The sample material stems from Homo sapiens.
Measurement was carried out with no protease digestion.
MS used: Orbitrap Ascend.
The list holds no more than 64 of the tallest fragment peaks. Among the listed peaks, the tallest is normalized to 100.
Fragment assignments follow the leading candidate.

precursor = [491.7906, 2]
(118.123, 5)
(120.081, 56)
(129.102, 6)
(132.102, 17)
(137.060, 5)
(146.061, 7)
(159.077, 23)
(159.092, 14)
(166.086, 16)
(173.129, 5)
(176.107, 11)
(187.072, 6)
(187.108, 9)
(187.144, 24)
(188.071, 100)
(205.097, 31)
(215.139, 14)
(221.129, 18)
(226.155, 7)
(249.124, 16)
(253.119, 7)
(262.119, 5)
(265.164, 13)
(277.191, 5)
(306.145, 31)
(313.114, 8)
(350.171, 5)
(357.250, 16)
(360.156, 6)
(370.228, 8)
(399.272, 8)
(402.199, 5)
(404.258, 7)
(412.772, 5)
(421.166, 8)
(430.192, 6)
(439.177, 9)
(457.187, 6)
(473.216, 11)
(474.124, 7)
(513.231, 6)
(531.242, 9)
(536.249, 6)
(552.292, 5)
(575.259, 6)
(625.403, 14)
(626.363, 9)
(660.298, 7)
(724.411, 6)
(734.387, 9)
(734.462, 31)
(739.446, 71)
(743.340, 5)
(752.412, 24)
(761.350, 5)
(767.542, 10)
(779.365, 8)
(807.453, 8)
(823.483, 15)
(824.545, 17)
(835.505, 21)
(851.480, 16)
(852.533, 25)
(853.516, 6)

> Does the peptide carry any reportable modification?
No, there is none to report.

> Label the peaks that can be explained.
  120.08 F immonium
  734.46 y6
  752.41 b6
  835.51 y7
  221.13 a2
  132.10 y1
  851.48 b7
  249.12 b2
  823.48 a7
  724.41 a6
  552.29 b4

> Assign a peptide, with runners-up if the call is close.
FTFRVTVL
Match confidence: 0.99